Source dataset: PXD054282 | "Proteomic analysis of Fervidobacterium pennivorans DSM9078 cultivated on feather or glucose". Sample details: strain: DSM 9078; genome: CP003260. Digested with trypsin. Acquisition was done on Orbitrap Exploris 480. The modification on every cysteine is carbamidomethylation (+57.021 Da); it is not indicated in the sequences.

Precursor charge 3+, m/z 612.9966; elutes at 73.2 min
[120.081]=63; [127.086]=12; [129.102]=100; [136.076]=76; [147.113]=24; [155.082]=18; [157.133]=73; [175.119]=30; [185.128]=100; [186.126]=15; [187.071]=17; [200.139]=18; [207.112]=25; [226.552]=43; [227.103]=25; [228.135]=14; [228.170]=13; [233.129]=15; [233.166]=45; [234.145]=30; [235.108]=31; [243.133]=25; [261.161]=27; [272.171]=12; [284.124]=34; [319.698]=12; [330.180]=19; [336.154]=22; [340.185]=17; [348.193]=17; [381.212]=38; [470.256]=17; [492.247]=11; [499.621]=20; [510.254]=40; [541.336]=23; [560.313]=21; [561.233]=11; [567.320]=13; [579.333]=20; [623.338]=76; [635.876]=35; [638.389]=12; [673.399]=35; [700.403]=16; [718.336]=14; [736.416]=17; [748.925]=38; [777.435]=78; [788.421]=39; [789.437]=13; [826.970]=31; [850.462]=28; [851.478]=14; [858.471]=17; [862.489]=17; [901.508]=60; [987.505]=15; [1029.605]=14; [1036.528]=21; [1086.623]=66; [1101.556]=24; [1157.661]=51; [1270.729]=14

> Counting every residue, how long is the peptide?
16 amino acid residues.

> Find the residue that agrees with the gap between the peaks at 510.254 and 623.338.
Measured gap 113.084 versus residue mass 113.084: a match to leucine or isoleucine (L/I).

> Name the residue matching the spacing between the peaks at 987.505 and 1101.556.
Observed 114.051, residue mass 114.043, matched to asparagine (N).

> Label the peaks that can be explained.
147.11 is y(1) +K | 234.15 is y(2) +S | 381.21 is y(3) +F | 510.25 is y(4) +E | 623.34 is y(5) +L | 736.42 is y(6) +I | 850.46 is y(7) +N | 1036.53 is y(9) +GE | 228.17 is b(2) +VK | 541.34 is b(5) +LEA | 638.39 is b(6) +P | 319.70 is b(6)++ | 858.47 is b(8) +YG | 987.51 is b(9) +E | 1101.56 is b(10) +N | 129.10 is y(1)-H2O | 492.25 is y(4)-H2O | 561.23 is int(PYGEN) | 120.08 is immonium F | 136.08 is immonium Y

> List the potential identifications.
VKLEAPYGENILEFSK
Probability correct: 99%
Other possibilities: n/a

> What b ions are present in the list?
b2, b5, b6, b8, b9 and b10.